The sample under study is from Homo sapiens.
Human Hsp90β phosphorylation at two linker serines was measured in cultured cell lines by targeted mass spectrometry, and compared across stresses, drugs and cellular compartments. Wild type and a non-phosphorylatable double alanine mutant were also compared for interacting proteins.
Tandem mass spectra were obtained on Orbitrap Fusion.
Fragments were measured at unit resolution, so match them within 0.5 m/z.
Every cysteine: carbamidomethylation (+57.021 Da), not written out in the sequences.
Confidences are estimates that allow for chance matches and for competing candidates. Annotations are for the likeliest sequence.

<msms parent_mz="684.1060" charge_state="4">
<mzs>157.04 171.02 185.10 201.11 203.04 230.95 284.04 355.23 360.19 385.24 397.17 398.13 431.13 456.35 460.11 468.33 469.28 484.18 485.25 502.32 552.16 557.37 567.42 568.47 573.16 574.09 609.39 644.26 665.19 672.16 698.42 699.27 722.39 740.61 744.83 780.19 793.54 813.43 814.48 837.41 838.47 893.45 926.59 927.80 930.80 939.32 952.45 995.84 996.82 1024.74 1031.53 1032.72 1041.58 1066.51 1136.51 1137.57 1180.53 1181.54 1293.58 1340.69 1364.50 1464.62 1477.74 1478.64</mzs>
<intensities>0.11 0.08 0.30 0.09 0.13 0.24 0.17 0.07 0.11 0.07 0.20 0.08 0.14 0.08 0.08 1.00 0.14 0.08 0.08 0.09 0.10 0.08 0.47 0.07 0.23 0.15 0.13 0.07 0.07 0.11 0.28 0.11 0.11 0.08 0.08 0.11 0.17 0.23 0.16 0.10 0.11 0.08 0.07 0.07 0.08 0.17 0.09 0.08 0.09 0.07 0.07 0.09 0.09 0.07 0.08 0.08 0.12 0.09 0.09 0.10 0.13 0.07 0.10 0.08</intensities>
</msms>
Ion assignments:
- 185.10: y1 +R(+10)
- 397.17: y3 +IV
- 468.33: y4 +A
- 567.42: y5 +V
- 698.42: y6 +M
- 813.43: y7 +D
- 926.59: y8 +L
- 1041.58: y9 +D
- 1340.69: y12 +ALD
- 1477.74: y13 +H
- 939.32: y17²⁺
- 1031.53: y19²⁺ +AL
- 744.83: y21³⁺ +AV
- 230.95: b2 +DD
- 360.19: b3 +E
- 431.13: b4 +A
- 573.16: b6 +AA
- 672.16: b7 +V
- 1464.62: b15
- 484.18: b5-H2O
- 203.04: a2
- 644.26: a7
- 284.04: y2 or y5²⁺
- 952.45: b19-H2O²⁺ or b19-NH3²⁺
- 469.28: y4 13C
- 568.47: y5 13C
- 699.27: y6 13C
- 814.48: y7 13C
- 1478.64: y13 13C
Likeliest peptide: DDEAAAVALSSLIHALDDLDMVAIVR(+10) (confidence 99%)
Mods: a heavy SILAC label on R26; Formula: C111[13C]6H195N27[15N]4O41S; Precursor error: +0.7 ppm; Precursor neutral mass: 2732.395 Da